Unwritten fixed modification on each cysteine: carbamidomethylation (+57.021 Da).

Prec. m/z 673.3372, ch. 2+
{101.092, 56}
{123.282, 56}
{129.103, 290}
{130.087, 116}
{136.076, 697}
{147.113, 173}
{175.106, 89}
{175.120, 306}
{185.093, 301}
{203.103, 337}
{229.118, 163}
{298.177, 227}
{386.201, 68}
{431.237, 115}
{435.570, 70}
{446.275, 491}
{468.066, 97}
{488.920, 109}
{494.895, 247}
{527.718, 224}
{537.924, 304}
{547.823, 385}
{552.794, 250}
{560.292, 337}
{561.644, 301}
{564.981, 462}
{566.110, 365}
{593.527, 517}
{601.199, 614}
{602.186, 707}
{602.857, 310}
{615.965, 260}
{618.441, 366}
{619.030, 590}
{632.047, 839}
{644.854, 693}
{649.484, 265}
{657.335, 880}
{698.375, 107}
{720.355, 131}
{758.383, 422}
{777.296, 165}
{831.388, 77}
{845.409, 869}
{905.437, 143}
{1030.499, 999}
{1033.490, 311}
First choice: TTIGQSTPEGAQR (prob. 0.99)
Mods: none | Elemental formula: C54H92N18O22 | Mass error: -2.6 ppm | Source protein: Chaperone protein DNAJ, putative (Tb07.29K4.130, Q57VU5) | Location: 412-424 | Neutral mass: 1344.660 Da | Residues the ladder does not order: G4-Q5, P8-E9, G10-Q12
Fragment matches:
a2: 175.106
y1: 175.120
b2-18: 185.093
b2: 203.103
b3-18: 298.177
y4: 431.237
y6: 657.335
y7: 758.383
y8: 845.409
y10: 1030.499

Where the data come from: The sample analysed here came from Trypanosoma brucei. Conditions of this sample: material: cells; time: bloodstream form. Protease for the digest: trypsin. Instrument: Q Exactive. Note that fragments of known charge are reported as if singly charged.